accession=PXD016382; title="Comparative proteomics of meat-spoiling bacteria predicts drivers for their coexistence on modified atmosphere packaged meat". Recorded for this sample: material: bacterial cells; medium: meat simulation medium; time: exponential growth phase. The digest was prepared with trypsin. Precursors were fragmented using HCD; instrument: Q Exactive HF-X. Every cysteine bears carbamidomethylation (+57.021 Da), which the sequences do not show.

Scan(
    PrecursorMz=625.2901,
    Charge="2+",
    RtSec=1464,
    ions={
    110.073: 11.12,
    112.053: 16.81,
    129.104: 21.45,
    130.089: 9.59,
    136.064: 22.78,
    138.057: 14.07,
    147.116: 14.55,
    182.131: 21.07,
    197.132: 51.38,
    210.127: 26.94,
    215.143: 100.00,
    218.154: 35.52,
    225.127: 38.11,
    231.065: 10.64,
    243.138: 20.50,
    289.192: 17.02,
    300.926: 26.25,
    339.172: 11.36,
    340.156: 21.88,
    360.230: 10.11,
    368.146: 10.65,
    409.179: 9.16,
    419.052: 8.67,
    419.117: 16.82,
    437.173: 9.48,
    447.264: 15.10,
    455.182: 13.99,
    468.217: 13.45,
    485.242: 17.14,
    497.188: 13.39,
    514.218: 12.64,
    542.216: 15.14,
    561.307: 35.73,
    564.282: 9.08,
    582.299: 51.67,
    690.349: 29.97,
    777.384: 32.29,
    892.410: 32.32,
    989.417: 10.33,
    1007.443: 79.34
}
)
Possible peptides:
- ELDDSENSAAAK (confidence 0.99)
Mods: none | Monoisotopic mass: 1248.5470 Da | Precursor mass error: +14.9 ppm | Explained intensity: 59% | Bond coverage: 10 of 11 | Stretches of unproven order: E1-L2
Assigned peaks:
a2 215.143
y10 1007.443
b2-H2O 225.127
y6 561.307
y2 218.154
y9 892.410
y8 777.384
y7 690.349
b3-H2O 340.156
y1-H2O 129.104
b2 243.138
y3 289.192
b5-H2O 542.216
y5 447.264
y1 147.116
b4-H2O 455.182
internal DD 231.065
y4 360.230
y1-NH3 130.089